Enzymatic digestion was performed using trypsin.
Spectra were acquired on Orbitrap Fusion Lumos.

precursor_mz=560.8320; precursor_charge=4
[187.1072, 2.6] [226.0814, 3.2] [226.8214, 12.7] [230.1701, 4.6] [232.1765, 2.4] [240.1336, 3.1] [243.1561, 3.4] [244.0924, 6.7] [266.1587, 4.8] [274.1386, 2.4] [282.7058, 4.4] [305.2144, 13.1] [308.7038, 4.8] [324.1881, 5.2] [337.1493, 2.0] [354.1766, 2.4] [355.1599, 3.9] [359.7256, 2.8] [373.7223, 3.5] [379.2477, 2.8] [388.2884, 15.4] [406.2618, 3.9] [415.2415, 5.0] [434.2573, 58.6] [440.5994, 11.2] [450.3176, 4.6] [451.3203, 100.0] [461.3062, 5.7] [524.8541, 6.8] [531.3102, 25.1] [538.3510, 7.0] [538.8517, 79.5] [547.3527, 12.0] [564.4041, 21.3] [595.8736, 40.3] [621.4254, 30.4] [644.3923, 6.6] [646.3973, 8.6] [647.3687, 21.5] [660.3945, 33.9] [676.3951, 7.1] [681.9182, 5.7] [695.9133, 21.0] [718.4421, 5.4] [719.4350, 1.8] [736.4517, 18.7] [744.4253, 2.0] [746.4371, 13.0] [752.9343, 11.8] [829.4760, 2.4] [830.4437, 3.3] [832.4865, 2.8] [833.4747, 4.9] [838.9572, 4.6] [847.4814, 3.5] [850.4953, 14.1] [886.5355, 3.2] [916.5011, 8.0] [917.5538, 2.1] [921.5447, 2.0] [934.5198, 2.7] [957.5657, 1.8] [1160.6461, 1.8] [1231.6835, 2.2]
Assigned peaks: y(1) 451.32; y(2) 564.40; y(2)^2+ 282.71; y(3) 621.43; y(4) 736.45; y(5) 850.50; b(1) 434.26; b(2) 531.31; b(3) 644.39; b(4)^2+ 538.85; b(5)^2+ 595.87; b(6)^2+ 660.39; b(7)^2+ 695.91; b(8)^2+ 752.93; b(10)^2+ 838.96; y(4)-H2O 718.44; y(5)-NH3 833.47; b(8)-NH3^2+ 744.43; b(10)-NH3^2+ 830.44; a(1) 406.26; int NE-H2O 226.08; int NE 244.09; int K(+304.21)N 547.35; int K(+304.21)NE 676.40; int PIK(+304.21)NE 886.54; int PIK(+304.21)NEA 957.57; intact tag 305.21
Possible identities:
1) (+304.21)-EPIK(+304.21)NEANN(+0.98)GLK(+304.21): confident, 99%
Monoisotopic mass: 2239.2994 Da; Mass error: -0.2 ppm; Matched intensity: 73%; Cleavages seen: 11 of 11; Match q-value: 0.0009; Residues whose order the peaks leave open: none